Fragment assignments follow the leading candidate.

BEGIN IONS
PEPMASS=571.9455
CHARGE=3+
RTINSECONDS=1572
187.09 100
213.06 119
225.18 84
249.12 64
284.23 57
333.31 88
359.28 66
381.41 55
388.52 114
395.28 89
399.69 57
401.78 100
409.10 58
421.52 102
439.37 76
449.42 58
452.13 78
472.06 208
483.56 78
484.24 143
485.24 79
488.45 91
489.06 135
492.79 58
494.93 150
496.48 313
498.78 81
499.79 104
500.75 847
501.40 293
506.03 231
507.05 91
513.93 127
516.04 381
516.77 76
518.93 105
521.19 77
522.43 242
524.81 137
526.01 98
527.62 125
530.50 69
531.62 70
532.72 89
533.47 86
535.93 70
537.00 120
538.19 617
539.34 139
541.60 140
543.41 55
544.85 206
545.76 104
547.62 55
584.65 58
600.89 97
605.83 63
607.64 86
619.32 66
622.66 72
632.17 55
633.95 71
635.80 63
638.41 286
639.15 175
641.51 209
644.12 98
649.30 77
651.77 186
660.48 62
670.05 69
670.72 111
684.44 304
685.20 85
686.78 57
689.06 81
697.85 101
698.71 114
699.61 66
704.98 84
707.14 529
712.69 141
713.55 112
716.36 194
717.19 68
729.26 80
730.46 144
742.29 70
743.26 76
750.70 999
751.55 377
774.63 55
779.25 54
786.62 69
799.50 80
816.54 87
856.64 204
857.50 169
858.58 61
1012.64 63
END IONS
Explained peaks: y2 213.06, y5 484.24, y7 684.44, y8 799.50, y9 856.64, y10++ 492.79, y12++ 638.41, y13++ 707.14, y14++ 750.70, y14+++ 500.75, b4 439.37, b6 730.46, b9++ 516.04, b12++ 651.77, y4-H2O 395.28
Peptide: TLSHYQKGDLSAEAHG
Confidence: 99%
Mods: none | Matched intensity: 32% | Bond coverage: 10 of 15 | Protein's organism: Haloferax volcanii | Precursor neutral mass: 1712.815 Da | Specificity: one end was not made by the enzyme | Stretches of unproven order: T1-L2, Y5-Q6, L10-S11, E13-A14, H15-G16

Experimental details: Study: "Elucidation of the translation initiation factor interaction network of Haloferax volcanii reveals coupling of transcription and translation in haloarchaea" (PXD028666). organism=Haloferax volcanii. Sample details: material: cytoplasmic extract, nickel affinity eluate; extract: His6-tag co-affinity isolation, tryptic digest. Digestion enzyme: trypsin. Spectra were acquired by CID fragmentation; the instrument was LTQ Orbitrap Velos. Fragment masses are of low resolution, good to about 0.5 m/z.